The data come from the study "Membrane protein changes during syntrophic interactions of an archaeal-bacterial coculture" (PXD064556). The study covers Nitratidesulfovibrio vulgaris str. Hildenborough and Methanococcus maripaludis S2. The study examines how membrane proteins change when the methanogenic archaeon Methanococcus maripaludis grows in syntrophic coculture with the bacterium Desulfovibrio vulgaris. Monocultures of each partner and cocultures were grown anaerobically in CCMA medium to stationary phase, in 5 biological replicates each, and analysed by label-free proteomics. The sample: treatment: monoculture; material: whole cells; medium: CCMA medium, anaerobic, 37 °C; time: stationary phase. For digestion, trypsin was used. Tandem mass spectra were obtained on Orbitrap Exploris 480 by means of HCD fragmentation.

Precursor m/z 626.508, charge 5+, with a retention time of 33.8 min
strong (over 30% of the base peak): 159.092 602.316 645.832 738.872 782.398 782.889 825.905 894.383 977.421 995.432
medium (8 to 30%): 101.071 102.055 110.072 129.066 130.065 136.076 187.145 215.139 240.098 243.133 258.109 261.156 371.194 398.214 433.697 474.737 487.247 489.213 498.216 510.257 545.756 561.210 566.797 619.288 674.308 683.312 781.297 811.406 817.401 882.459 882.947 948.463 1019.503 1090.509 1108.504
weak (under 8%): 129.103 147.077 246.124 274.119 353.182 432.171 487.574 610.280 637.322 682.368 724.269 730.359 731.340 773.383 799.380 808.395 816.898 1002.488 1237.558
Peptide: YMHEYGLTIEQLSSWSAIAHENAVHNK
Conf.: 0.99
Mods: none
Formula: C139H206N38O43S
Theoretical neutral mass: 3127.4822 Da
Matched intensity: 85%
Order taken from the database: Y1-H3, N22-V24, N26-K27
Identified fragments: 261.156 = y2, 398.214 = y3, 682.368 = y6, 811.406 = y7, 948.463 = y8, 474.737 = y8^2, 1019.503 = y9, 510.257 = y9^2, 566.797 = y10^2, 602.316 = y11^2, 645.832 = y12^2, 738.872 = y13^2, 782.398 = y14^2, 825.905 = y15^2, 432.171 = b3, 561.210 = b4, 724.269 = b5, 781.297 = b6, 894.383 = b7, 995.432 = b8, 498.216 = b8^2, 1108.504 = b9, 1237.558 = b10, 619.288 = b10^2, 683.312 = b11^2, 129.103 = y1-H2O, 1002.488 = y9-NH3, 637.322 = y12-NH3^2, 730.359 = y13-NH3^2, 816.898 = y15-H2O^2, 817.401 = y15-NH3^2, 977.421 = b8-H2O, 489.213 = b8-H2O^2, 1090.509 = b9-H2O, 545.756 = b9-H2O^2, 610.280 = b10-H2O^2, 674.308 = b11-H2O^2, 731.340 = b12-NH3^2, 187.145 = internal LT-CO, 215.139 = internal LT, 240.098 = internal EQ-H2O, 243.133 = internal IE, 246.124 = internal SW-CO, 258.109 = internal EQ, 274.119 = internal SW, 353.182 = internal IEQ-H2O, 371.194 = internal IEQ, 101.071 = immonium Q, 102.055 = immonium E, 110.072 = immonium H, 136.076 = immonium Y, 159.092 = immonium W